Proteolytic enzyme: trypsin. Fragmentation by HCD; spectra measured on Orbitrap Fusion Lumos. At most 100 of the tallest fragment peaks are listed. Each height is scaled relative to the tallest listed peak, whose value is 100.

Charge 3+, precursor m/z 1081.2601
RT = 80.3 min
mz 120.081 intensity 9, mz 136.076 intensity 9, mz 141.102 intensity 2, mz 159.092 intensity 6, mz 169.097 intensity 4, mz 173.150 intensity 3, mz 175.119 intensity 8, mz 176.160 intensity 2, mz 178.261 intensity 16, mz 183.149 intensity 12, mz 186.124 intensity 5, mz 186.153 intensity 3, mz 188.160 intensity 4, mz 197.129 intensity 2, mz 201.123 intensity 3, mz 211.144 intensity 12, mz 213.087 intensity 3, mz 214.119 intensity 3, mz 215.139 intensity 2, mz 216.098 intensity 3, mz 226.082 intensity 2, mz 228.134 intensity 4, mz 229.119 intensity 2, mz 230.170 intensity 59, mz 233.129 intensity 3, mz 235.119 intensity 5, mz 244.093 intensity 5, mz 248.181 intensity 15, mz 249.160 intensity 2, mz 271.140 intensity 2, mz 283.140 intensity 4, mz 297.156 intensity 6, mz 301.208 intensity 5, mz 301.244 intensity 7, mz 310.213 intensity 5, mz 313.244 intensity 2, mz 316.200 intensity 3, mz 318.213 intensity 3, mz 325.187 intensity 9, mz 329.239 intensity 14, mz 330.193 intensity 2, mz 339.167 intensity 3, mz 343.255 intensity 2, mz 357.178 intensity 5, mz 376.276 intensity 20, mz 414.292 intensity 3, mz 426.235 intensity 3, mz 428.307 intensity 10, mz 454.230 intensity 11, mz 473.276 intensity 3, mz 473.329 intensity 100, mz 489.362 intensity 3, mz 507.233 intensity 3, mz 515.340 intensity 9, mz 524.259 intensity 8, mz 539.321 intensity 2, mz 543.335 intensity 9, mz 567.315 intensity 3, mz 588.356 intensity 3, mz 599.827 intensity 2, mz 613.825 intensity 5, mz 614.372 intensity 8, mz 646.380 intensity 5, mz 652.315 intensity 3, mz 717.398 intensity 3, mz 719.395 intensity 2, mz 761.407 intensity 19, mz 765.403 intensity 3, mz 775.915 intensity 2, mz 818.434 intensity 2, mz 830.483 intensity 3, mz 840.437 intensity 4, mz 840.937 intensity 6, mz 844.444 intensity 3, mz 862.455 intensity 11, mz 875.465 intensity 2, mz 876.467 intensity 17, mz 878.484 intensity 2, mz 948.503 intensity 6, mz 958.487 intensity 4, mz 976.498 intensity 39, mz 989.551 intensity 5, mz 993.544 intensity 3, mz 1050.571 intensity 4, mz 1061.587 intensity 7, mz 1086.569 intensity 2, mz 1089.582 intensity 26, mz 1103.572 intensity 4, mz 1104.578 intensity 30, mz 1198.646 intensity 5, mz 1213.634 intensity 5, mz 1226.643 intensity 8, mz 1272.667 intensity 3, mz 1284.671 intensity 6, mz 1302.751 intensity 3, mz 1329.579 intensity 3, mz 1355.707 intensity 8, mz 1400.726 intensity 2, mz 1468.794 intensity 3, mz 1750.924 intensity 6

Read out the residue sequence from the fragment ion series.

The uncharged mass of the precursor at m/z 1081.2601 (3+) is 3240.758 Da.

y series (read from the C-terminus; start 19.018, water plus a proton):
y1 376.276: +357.258 = K(+229.16)
y2 473.329: +97.053 = P
y3 588.356: +115.027 = D
y4 717.398: +129.042 = E
y5 830.483: +113.085 = L/I
y6 993.544: +163.061 = Y
y 1302.751: +309.207 = residues not identified by this step
Step from the final y ion to the whole peptide (MH+): 1939.01 = residues not identified by this step

b ions read from the N-terminal end; the starting point is a proton (1.007):
b1 329.239: +328.232 = V with the terminal +229.16
b2 428.307: +99.068 = V
b3 515.340: +87.033 = S
b4 646.380: +131.040 = M
b5 761.407: +115.027 = D
b6 862.455: +101.048 = T
b7 976.498: +114.043 = N
b8 1089.582: +113.084 = L/I
b9 1226.643: +137.061 = H

b 1226.643 plus y 1302.751 differs from the neutral mass plus two protons by 713.38 = residues not identified by this step

Sequence with mass gaps: [TMT6plex]-VVSMDTNLH{713.38}{309.207}YLEDPK[TMT6plex]. Leu and Ile weigh the same, so both are written L.

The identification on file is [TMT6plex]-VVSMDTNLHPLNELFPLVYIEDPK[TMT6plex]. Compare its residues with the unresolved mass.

The gap of 713.38 is PLNELF, calculated 713.375.
The gap of 309.207 is PLV, calculated 309.205.
Whole peptide: calculated 3240.751 Da, measured 3240.758.

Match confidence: 99%
Fragment ions: 376.276 (y1), 473.329 (y2), 588.356 (y3), 717.398 (y4), 830.483 (y5), 993.544 (y6), 1302.751 (y9), 329.239 (b1), 428.307 (b2), 515.340 (b3), 646.380 (b4), 761.407 (b5), 862.455 (b6), 976.498 (b7), 1089.582 (b8), 1226.643 (b9), 613.825 (b9²⁺), 775.915 (b12²⁺), 840.437 (b13²⁺), 1355.707 (y21-NH3²⁺), 844.444 (b6-H2O), 958.487 (b7-H2O), 301.244 (a1), 948.503 (a7), 1061.587 (a8), 1198.646 (a9), 183.149 (int. PL-CO), 211.144 (int. PL), 213.087 (int. DP), 216.098 (int. TN), 226.082 (int. NE-H2O), 228.134 (int. NL), 235.119 (int. HP), 244.093 (int. NE), 310.213 (int. PLV), 325.187 (int. PLN), 339.167 (int. LNE-H2O), 357.178 (int. LNE), 454.230 (int. PLNE), 473.276 (int. PLVY), 567.315 (int. PLNEL), 120.081 (immonium F), 136.076 (immonium Y), 230.170 (cleaved tag), 840.937 (b13²⁺ M+1)